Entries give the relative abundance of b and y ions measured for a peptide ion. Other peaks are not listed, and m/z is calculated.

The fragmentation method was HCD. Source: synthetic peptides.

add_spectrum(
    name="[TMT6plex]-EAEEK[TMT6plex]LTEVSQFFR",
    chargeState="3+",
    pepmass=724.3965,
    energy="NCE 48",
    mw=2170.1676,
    peak_mz=[175.119, 322.187, 359.213, 430.250, 469.256, 523.300, 559.292, 579.842, 597.314, 630.366, 684.346, 688.335, 694.887, 744.422, 783.415, 787.938, 871.470, 912.457, 1013.505, 1045.593, 1126.589],
    intensity=[100, 18, 84, 38, 13, 47, 46, 22, 8, 19, 14, 36, 45, 7, 23, 6, 3, 8, 12, 2, 8],
    assignment=["y1", "y2", "b1", "b2", "y3", "b5^2", "b3", "b6^2", "y4", "b7^2", "y5", "b4", "b8^2", "b9^2", "y6", "b10^2", "y12^2", "y7", "y8", "b5", "y9"]
)

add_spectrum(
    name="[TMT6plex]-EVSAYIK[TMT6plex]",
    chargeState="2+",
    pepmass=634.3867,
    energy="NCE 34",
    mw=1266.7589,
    peak_mz=[376.276, 489.360, 545.313, 616.350, 652.423, 723.460, 779.414, 892.498],
    intensity=[100, 38, 42, 63, 31, 36, 44, 21],
    assignment=["y1", "y2", "b3", "b4", "y3", "y4", "b5", "b6"]
)

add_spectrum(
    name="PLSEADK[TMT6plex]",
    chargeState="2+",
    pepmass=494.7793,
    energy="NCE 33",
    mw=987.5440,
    peak_mz=[211.144, 298.176, 376.276, 389.711, 427.219, 446.253, 491.303, 498.256, 562.340, 613.283, 691.382, 778.414, 891.498],
    intensity=[38, 15, 27, 2, 7, 2, 24, 3, 37, 2, 20, 100, 17],
    assignment=["b2", "b3", "y1", "y5^2", "b4", "y6^2", "y2", "b5", "y3", "b6", "y4", "y5", "y6"]
)

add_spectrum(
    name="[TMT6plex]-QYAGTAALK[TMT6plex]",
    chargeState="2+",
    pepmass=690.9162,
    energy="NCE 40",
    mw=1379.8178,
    peak_mz=[358.229, 376.276, 489.360, 521.292, 560.397, 592.329, 631.434, 649.351, 732.482, 750.398, 789.503, 821.435, 860.540, 892.473, 1005.557, 1023.604],
    intensity=[100, 68, 26, 44, 24, 25, 16, 18, 6, 21, 21, 25, 14, 23, 8, 14],
    assignment=["b1", "y1", "y2", "b2", "y3", "b3", "y4", "b4", "y5", "b5", "y6", "b6", "y7", "b7", "b8", "y8"]
)

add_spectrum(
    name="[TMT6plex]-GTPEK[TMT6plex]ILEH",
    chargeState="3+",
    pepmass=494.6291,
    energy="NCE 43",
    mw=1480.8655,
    peak_mz=[156.077, 285.119, 287.192, 388.239, 398.203, 486.300, 542.842, 599.384, 614.335, 663.905, 971.593],
    intensity=[71, 5, 6, 29, 2, 100, 31, 9, 17, 2, 1],
    assignment=["y1", "y2", "b1", "b2", "y3", "b5^2", "b6^2", "b7^2", "b4", "b8^2", "b5"]
)

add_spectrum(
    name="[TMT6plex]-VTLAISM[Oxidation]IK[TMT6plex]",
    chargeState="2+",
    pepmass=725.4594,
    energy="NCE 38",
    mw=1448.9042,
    peak_mz=[329.239, 376.276, 430.286, 489.360, 543.370, 614.407, 636.395, 723.427, 727.492, 814.524, 836.511, 907.548, 961.559, 1020.632, 1074.643, 1121.680],
    intensity=[85, 60, 60, 28, 57, 100, 4, 14, 53, 23, 6, 6, 4, 3, 2, 6],
    assignment=["b1", "y1", "b2", "y2", "b3", "b4", "y3", "y4", "b5", "b6", "y5", "y6", "b7", "y7", "b8", "y8"]
)

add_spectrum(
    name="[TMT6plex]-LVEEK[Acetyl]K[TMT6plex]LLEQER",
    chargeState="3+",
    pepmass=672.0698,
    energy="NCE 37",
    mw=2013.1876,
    peak_mz=[175.119, 304.162, 343.254, 432.220, 442.323, 561.263, 571.365, 572.848, 614.389, 657.901, 670.931, 674.347, 700.408, 722.422, 727.473, 786.943, 787.431, 791.995, 836.478, 856.024, 870.513, 920.545, 1144.689],
    intensity=[100, 10, 67, 48, 34, 19, 27, 9, 72, 32, 63, 19, 25, 25, 40, 23, 36, 46, 47, 16, 9, 41, 6],
    assignment=["y1", "y2", "b1", "y3", "b2", "y4", "b3", "y7^2", "b6^2", "y8^2", "b7^2", "y5", "b4", "y9^2", "b8^2", "y10^2", "y6", "b9^2", "y11^2", "b10^2", "b5", "b11^2", "y7"]
)

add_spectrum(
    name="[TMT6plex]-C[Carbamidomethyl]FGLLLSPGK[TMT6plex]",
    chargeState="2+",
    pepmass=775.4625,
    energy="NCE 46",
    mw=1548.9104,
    peak_mz=[376.276, 390.201, 433.297, 530.350, 537.269, 594.291, 617.382, 707.375, 730.466, 820.459, 843.550, 933.543, 1020.575],
    intensity=[25, 70, 12, 62, 29, 100, 27, 70, 6, 30, 3, 6, 1],
    assignment=["y1", "b1", "y2", "y3", "b2", "b3", "y4", "b4", "y5", "b5", "y6", "b6", "b7"]
)